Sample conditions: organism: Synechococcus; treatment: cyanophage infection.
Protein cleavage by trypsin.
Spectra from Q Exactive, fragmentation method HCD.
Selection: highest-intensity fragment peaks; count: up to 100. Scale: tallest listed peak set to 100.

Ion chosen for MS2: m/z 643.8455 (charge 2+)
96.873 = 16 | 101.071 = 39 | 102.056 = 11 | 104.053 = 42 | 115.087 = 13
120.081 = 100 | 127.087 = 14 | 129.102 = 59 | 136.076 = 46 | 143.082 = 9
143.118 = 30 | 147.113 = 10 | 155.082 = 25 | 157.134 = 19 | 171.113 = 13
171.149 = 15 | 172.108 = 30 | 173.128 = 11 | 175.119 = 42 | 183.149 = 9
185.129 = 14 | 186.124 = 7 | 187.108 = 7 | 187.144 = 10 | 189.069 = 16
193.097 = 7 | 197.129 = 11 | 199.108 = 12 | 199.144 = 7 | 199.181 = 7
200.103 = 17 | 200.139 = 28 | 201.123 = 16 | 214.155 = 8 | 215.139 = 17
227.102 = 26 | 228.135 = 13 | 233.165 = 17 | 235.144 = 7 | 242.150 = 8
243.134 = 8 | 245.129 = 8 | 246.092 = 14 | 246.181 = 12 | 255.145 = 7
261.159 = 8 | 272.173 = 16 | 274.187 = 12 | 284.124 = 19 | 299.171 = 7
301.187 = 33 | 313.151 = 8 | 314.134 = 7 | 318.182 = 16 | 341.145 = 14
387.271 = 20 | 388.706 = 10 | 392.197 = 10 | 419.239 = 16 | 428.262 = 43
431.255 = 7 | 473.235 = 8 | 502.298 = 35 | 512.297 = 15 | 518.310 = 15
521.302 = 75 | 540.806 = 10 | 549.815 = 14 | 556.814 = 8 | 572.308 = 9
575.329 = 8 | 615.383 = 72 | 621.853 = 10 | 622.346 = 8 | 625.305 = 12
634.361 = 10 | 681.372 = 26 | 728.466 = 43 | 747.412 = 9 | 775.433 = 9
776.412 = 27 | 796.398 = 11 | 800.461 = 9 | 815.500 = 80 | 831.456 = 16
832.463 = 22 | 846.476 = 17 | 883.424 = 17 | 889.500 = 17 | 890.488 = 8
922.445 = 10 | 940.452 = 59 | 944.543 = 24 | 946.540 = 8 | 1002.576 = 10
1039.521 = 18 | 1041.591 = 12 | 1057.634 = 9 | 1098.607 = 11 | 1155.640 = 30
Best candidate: MGGPESLLDIVR
Certainty: firm
PTMs: none; Mass error: +5.0 ppm; Backbone bonds with an ion: 11 of 11; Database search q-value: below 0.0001; Precursor neutral mass: 1285.676 Da
Marked peaks:
102.056 → imm. E
104.053 → imm. M
175.119 → y1
189.069 → b2
246.092 → b3
274.187 → y2
284.124 → internal-GPE
314.134 → internal-PES
341.145 → internal-GGPE
387.271 → y3
502.298 → y4
512.297 → y9-H2O++
521.302 → y9++
540.806 → y10-H2O++
549.815 → y10++
615.383 → y5
728.466 → y6
815.500 → y7
944.543 → y8
1041.591 → y9
1098.607 → y10
1155.640 → y11